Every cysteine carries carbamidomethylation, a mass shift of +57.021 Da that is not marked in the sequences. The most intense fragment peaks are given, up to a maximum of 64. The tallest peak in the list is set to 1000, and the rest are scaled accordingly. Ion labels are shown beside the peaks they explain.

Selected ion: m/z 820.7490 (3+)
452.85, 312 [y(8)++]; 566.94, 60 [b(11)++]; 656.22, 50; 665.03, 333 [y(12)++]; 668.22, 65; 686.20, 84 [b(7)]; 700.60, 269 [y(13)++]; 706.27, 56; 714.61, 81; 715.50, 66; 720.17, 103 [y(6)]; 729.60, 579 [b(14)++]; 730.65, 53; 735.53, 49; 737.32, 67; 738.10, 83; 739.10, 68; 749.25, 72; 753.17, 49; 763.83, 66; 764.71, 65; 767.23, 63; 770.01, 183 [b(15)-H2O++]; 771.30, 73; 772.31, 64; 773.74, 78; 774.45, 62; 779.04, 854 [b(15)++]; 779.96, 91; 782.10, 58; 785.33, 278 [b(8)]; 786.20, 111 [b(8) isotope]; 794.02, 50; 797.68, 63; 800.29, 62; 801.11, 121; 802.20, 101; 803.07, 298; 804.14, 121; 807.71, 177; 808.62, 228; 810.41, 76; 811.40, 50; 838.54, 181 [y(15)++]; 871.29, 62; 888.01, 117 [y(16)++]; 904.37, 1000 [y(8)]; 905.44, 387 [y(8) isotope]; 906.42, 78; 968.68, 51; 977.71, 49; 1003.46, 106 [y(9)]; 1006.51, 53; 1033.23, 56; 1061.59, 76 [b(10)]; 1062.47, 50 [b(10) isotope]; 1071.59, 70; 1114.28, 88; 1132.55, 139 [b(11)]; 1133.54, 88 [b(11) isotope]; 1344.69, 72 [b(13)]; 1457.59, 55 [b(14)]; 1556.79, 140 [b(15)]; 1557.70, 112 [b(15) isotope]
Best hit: LGSEVTVVEFAPDIVPSMDGEIR, 0.90
Mods: none
Molecular formula: C108H174N26O37S
Calculated monoisotopic mass: 2459.2254 Da
Precursor error: -0.1 ppm
Bonds covered: 8 of 22
Precursor neutral mass: 2459.225 Da
Order taken from the database: L1-V7, E9-F10, P12-D13, P16-S17, M18-R23

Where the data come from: Proteins were proteolysed with trypsin. The peptide ions were fragmented by CID. The fragment scans are low resolution (about ±0.5 m/z).